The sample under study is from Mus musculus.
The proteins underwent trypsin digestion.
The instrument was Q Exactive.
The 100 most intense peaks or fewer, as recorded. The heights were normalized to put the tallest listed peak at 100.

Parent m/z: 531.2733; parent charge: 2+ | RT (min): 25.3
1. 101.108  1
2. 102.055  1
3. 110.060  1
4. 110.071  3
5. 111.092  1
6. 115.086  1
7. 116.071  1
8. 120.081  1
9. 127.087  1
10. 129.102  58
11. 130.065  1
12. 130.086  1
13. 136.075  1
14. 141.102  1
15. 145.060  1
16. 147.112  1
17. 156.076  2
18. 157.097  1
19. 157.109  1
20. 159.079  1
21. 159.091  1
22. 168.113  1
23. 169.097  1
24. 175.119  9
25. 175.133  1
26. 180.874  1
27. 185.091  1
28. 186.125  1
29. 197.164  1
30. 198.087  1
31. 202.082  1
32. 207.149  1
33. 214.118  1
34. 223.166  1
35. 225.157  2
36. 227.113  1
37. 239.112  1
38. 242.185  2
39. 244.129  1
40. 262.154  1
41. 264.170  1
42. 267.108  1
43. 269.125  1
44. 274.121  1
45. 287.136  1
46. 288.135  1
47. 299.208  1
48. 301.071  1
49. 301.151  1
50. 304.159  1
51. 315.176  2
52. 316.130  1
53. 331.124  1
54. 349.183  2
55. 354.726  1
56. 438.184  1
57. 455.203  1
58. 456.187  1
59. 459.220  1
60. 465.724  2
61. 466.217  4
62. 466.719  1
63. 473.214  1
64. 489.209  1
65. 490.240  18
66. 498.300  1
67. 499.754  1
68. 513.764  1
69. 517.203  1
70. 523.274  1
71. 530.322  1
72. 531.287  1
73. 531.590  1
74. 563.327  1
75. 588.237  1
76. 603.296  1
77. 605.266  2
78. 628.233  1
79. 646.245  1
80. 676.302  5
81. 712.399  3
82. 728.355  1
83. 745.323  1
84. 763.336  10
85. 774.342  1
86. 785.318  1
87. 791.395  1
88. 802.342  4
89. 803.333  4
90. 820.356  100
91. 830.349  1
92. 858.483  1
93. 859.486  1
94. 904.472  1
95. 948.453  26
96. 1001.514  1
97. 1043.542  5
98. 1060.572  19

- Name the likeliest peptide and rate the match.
  LKGSADWER
Confidence: 99%
Lower-ranked matches: -

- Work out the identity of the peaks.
  175.119 (y1), 304.159 (y2), 490.240 (y3), 605.266 (y4), 676.302 (y5), 763.336 (y6), 820.356 (y7), 948.453 (y8), 242.185 (b2), 299.208 (b3), 157.109 (y1-H2O), 287.136 (y2-NH3), 473.214 (y3-NH3), 588.237 (y4-NH3), 745.323 (y6-H2O), 802.342 (y7-H2O), 803.333 (y7-NH3), 465.724 (y8-H2O 2+), 466.217 (y8-NH3 2+), 225.157 (b2-NH3), 145.060 (int(GS)), 186.125 (int(KG)), 288.135 (int(WE-CO)), 316.130 (int(WE)), 331.124 (int(GSAD)), 101.108 (imm. K), 102.055 (imm. E), 159.091 (imm. W), 466.719 (y8-NH3 2+ isotope)

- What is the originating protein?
  Titin (Ttn, A2ASS6), residues 19930 to 19938.

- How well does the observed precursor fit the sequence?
  Error in ppm: +1.8 (calculated m/z 531.2724).